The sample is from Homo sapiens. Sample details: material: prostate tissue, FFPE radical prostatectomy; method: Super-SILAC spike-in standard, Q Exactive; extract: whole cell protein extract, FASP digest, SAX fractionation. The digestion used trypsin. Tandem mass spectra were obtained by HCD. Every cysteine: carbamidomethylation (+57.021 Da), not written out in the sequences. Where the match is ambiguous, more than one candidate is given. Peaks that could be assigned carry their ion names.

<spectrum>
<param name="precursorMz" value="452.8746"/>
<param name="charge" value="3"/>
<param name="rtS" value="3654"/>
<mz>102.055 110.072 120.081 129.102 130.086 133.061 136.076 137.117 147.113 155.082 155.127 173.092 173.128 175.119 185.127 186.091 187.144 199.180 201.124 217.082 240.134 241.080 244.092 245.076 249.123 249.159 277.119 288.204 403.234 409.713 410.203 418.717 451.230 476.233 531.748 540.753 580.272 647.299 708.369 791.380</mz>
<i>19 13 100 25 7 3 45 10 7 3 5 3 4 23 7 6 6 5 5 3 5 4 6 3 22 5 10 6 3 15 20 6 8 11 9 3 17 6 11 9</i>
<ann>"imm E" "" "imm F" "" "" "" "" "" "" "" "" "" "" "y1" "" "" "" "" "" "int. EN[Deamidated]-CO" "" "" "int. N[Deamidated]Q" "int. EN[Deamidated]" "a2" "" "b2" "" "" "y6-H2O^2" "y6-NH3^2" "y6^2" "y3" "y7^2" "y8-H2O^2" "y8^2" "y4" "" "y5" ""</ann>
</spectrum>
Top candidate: FEEN[Deamidated]QKEFER
Probability: 90%
Lower-ranked matches: FEENQ[Deamidated]KEFER [5%]
These differ only in where the modification sits.
Modifications: deamidation on N4 | Elemental formula: C59H85N15O22 | Monoisotopic mass: 1355.5994 Da | Mass error: +1.9 ppm | Explained intensity: 60% | Bond coverage: 7 of 9 | Taxon: Homo sapiens | Residues the ladder does not order: F1-E2, F8-E9